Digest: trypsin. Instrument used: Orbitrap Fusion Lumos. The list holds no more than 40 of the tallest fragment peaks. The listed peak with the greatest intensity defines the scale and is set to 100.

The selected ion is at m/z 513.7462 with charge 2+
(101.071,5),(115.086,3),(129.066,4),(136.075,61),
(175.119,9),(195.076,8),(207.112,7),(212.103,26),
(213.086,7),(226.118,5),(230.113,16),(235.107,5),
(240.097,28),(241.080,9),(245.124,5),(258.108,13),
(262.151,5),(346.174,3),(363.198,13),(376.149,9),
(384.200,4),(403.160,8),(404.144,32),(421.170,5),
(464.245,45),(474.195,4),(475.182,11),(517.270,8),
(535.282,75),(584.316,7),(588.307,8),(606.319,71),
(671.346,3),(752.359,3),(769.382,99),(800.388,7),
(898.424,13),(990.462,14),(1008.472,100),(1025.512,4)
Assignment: QEYAATTSR
Confidence: 99%
Runners-up: -
Elemental formula: C42H67N13O17
Precursor mass error: +0.1 ppm
Intensity explained: 74%
Bond coverage: 8 of 8
Precursor neutral mass: 1025.478 Da
Stretches of unproven order: none
What each peak is: 175.119: y(1) +R | 262.151: y(2) +S | 363.198: y(3) +T | 464.245: y(4) +T | 535.282: y(5) +A | 606.319: y(6) +A | 769.382: y(7) +Y | 898.424: y(8) +E | 258.108: b(2) +QE | 421.170: b(3) +Y | 245.124: y(2)-NH3 | 346.174: y(3)-NH3 | 517.270: y(5)-H2O | 588.307: y(6)-H2O | 752.359: y(7)-NH3 | 240.097: b(2)-H2O | 241.080: b(2)-NH3 | 403.160: b(3)-H2O | 404.144: b(3)-NH3 | 474.195: b(4)-H2O | 475.182: b(4)-NH3 | 101.071: a(1) | 230.113: a(2) | 207.112: internal-YA-CO | 235.107: internal-YA | 136.075: imm(Y)